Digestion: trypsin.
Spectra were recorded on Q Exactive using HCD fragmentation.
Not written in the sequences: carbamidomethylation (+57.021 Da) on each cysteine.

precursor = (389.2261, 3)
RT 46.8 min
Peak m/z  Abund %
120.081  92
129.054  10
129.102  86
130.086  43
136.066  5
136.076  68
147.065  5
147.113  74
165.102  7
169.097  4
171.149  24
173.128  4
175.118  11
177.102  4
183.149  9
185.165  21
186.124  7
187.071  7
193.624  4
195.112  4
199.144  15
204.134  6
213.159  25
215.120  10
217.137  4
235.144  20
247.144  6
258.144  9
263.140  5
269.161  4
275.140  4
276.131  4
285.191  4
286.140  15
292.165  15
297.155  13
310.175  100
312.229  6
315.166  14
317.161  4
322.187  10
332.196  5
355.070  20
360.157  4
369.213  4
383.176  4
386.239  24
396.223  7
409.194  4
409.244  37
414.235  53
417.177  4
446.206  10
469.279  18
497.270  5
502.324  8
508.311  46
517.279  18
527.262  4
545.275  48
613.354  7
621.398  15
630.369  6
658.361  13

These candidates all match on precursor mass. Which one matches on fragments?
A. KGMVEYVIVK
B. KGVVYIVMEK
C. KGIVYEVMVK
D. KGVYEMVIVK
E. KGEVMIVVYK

Option: E; peptide: KGEVMIVVYK.

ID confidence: confident
Marked peaks:
y2 310.175
y1-H2O 129.102
y1 147.113
imm Y 136.076
b4 414.235
b5 545.275
y4 508.311
y1-NH3 130.086
y3 409.244
int. IV 213.159
int. VV-CO 171.149
a4 386.239
int. IV-CO 185.165
int. VY-CO 235.144
a5 517.279
y2-H2O 292.165
y5 621.398
int. GEV 286.140
int. VV 199.144
b3 315.166
b6 658.361
b3-H2O 297.155
b4-H2O 396.223
b2 186.124
int. GE 187.071
int. IVV 312.229
int. VY 263.140
b5-H2O 527.262
b2-NH3 169.097
int. GEVM 417.177
int. EVM 360.157